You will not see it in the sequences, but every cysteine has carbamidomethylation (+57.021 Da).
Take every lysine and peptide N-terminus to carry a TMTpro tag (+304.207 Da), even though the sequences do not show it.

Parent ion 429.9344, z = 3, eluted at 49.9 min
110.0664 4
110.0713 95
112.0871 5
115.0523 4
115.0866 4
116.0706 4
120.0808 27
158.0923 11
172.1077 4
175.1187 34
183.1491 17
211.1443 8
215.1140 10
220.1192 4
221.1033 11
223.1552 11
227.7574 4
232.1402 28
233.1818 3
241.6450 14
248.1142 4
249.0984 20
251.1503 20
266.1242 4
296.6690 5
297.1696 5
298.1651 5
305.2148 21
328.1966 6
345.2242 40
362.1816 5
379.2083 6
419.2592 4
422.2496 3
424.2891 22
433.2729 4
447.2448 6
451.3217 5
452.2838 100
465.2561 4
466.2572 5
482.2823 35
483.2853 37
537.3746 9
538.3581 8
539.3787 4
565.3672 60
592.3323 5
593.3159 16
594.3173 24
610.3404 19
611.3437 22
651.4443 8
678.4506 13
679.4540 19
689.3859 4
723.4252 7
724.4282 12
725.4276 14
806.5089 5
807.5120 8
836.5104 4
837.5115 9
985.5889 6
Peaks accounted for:
110.0713,immonium H
112.0871,immonium R-NH3
120.0808,immonium F
158.0923,y1-NH3
175.1187,y1
215.1140,y2-NH3
223.1552,internal HL-CO
232.1402,y2
241.6450,y4(2+)
251.1503,internal HL
266.1242,internal QH
305.2148,tag ion
328.1966,y3-NH3
345.2242,y3
379.2083,internal LQH
424.2891,a1
452.2838,b1
465.2561,y4-NH3
482.2823,y4
537.3746,a2
565.3672,b2
593.3159,y5-NH3
610.3404,y5
678.4506,b3
723.4252,y6
806.5089,b4
836.5104,y7
Proposed peptides:
* FLLQHLGR | 0.99
Elemental formula: C54[13C]7H99N15[15N]2O13; Matched intensity: 66%; Neutral mass: 1286.781 Da; Order not fixed by the main ion series: none

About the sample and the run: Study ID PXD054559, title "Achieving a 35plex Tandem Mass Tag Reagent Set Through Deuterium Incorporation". Material from Homo sapiens was analysed. The study extends TMTpro isobaric tagging to a 35-plex set by adding deuterium-containing reporter variants, normalising non-deuterated and deuterated channels as separate sub-plexes joined by a bridge channel. The approach was applied to compare protein expression between human cell lines and to a cysteine chemoproteomics experiment for compounds binding Pin1 cysteine-113. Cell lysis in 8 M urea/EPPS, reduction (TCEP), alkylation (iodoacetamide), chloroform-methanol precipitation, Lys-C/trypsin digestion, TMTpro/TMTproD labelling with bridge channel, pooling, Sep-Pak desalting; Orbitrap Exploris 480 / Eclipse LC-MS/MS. Sample details: material: cells. Protein digestion was performed with trypsin. Fragmentation: HCD.